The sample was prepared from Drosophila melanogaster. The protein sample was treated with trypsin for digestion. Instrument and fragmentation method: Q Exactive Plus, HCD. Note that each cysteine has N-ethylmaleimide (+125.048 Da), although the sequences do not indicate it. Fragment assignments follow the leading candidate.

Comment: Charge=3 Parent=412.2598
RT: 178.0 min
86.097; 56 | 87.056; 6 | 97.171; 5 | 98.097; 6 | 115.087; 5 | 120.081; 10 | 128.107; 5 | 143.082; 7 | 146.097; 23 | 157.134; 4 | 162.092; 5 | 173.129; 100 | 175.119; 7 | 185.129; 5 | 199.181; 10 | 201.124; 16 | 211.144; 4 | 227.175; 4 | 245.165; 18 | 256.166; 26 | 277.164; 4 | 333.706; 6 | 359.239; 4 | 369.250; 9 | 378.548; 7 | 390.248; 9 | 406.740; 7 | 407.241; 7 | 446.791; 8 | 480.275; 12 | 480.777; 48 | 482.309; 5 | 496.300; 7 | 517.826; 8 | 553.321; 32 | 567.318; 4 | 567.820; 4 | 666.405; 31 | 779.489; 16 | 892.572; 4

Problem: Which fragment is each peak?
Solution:
* 173.13 = a2
* 86.10 = imm L/I
* 553.32 = y5
* 666.41 = y6
* 256.17 = int. IAA
* 201.12 = b2
* 779.49 = y7
* 199.18 = int. LL-28
* 390.25 = y7^2+
* 369.25 = int. IAAL
* 446.79 = y8^2+
* 517.83 = y10^2+
* 175.12 = y1
* 143.08 = int. AA
* 496.30 = y4
* 333.71 = y6^2+
* 185.13 = int. IA
* 482.31 = y9^2+
* 115.09 = int. AA-28
* 157.13 = int. IA-28
* 277.16 = y5^2+
* 227.18 = int. LL
* 359.24 = y3
* 892.57 = y8

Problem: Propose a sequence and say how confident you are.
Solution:
1. SIAALLIGHLAR (prob. 0.99)